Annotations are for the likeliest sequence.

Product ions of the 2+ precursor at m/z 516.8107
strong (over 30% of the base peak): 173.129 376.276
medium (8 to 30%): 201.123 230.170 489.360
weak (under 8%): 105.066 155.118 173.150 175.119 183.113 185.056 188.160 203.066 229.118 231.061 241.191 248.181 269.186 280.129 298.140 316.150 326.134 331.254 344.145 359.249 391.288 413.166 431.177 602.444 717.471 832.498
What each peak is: 376.276 = y1 +K(+229.16) | 489.360 = y2 +I | 602.444 = y3 +I | 717.471 = y4 +D | 832.498 = y5 +D | 201.123 = b2 +SL | 316.150 = b3 +D | 431.177 = b4 +D | 359.249 = y1-NH3 | 183.113 = b2-H2O | 298.140 = b3-H2O | 413.166 = b4-H2O | 173.129 = a2 | 203.066 = int(DD-CO) | 229.118 = int(LD) | 231.061 = int(DD) | 344.145 = int(LDD) | 230.170 = tag ion
Leading candidate: SLDDIIK(+229.16)
Estimated probability: 80%
Alternatives: SIDDLIK(+229.16), probability 5%; SIDDIIK(+229.16), probability 5%; SLDDLLK(+229.16), probability 5%
Observed mass: 1031.607 Da

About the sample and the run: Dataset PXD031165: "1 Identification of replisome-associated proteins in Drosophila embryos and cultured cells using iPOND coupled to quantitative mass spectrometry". Sample source (organism): Drosophila melanogaster. The sample: material: whole embryos; time: 3-5 h after egg laying (post-MZT); extract: iPOND streptavidin pull-down of EdU-labelled nascent chromatin; multiplexed conditions: EdU pulse and thymidine chase replicates. Protease for the digest: trypsin. Which fragmentation method? HCD.